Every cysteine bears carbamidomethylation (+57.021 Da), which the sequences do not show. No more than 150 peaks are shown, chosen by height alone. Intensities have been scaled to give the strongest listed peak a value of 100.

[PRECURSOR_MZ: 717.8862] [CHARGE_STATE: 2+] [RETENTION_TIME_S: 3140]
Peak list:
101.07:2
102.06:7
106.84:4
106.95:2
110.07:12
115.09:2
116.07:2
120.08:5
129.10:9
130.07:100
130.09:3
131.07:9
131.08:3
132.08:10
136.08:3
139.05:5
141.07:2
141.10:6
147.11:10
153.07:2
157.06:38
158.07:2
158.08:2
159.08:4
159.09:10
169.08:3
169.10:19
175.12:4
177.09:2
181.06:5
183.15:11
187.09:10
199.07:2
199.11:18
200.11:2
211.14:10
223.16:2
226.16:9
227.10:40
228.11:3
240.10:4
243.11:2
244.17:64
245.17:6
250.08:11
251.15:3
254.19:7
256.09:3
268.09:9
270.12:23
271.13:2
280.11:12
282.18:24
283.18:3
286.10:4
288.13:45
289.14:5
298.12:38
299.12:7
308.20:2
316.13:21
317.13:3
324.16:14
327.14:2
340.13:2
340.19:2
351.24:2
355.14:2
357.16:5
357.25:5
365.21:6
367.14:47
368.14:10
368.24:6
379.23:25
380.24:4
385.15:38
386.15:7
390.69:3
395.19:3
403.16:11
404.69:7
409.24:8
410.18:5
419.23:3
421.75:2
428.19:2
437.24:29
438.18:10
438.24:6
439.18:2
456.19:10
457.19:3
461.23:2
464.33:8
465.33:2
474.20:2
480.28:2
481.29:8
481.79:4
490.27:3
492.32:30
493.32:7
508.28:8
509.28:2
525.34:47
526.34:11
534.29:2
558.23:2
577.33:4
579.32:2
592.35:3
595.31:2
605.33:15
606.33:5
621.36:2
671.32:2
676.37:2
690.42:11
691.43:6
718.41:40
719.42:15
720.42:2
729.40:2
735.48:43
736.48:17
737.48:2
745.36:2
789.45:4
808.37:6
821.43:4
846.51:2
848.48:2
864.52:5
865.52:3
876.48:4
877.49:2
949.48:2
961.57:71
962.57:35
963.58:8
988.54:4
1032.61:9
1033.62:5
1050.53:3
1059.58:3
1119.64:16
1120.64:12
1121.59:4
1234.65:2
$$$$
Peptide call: EWSAPEPLPAIPK (0.99)
Modified residues: none | Chemical formula: C68H103N15O19 | Theoretical neutral mass: 1433.7555 Da | Mass error: +1.7 ppm | Intensity explained: 52% | Neutral mass: 1433.758 Da
Peak labels: y1 +K at 147.11; y2 +P at 244.17; y3 +I at 357.25; y5 +PA at 525.34; y7 +PL at 735.48; y7 2+ at 368.24; y8 +E at 864.52; y9 +P at 961.57; y9 2+ at 481.29; y10 +A at 1032.61; y11 +S at 1119.64; b2 +EW at 316.13; b3 +S at 403.16; b4 +A at 474.20; y1-H2O at 129.10; y1-NH3 at 130.09; y2-H2O at 226.16; y8-H2O at 846.51; b2-H2O at 298.12; b3-H2O at 385.15; b4-H2O at 456.19; a1 at 102.06; a2 at 288.13; int(LPA) at 282.18; int(PLP) at 308.20; int(PEP) at 324.16; int(EPL) at 340.19; int(PLPA) at 379.23; int(APEP) at 395.19; int(PEPL) at 437.24; int(PLPAI) at 492.32; int(PEPLP) at 534.29; int(PEPLPA) at 605.33; imm W at 159.09; y2 isotope at 245.17; int(LPA) isotope at 283.18; a2 isotope at 289.14; b2-H2O isotope at 299.12; b2 isotope at 317.13; int(PLPA) isotope at 380.24; b3-H2O isotope at 386.15; int(PEPL) isotope at 438.24; b4-H2O isotope at 457.19; y9 2+ isotope at 481.79; int(PLPAI) isotope at 493.32; y5 isotope at 526.34; int(PEPLPA) isotope at 606.33; y7 isotope at 736.48; y7 2nd isotope at 737.48; y9 isotope at 962.57; y9 2nd isotope at 963.58; y11 isotope at 1120.64

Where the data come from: The proteins underwent trypsin digestion. For these spectra the fragmentation method was HCD.